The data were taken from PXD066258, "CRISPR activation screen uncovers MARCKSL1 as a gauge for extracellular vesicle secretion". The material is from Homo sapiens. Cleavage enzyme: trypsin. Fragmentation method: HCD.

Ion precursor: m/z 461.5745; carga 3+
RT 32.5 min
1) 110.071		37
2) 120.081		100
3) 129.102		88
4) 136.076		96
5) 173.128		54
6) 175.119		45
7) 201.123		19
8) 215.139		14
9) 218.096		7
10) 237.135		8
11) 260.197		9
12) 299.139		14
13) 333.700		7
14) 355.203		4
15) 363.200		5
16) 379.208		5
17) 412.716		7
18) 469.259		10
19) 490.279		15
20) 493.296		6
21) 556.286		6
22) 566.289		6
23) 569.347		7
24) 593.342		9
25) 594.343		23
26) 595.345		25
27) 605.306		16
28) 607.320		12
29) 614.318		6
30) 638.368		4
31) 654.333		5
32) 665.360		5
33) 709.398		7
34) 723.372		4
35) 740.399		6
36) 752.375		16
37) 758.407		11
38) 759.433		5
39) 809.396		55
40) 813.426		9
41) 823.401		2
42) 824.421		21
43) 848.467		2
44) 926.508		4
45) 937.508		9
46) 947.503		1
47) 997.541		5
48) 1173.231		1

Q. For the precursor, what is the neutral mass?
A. Taking the proton mass 1.00728 off the m/z and then multiplying by 3 gives 1381.702 Da.

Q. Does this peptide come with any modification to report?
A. No.

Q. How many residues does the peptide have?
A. 12 residues long.

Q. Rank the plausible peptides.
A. NMSIIDAFKSTR
Estimated probability: 99%

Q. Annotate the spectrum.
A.
* 175.119 = y1
* 363.200 = y3
* 638.368 = y5
* 709.398 = y6
* 355.203 = y6++
* 824.421 = y7
* 412.716 = y7++
* 937.508 = y8
* 469.259 = y8++
* 218.096 = a2
* 120.081 = imm F

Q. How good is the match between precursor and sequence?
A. The theoretical value, m/z 461.5747, yields a relative error of -0.5 ppm.

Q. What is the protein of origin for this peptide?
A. Double-strand break repair protein MRE11 (MRE11, P49959), residues 617 to 628.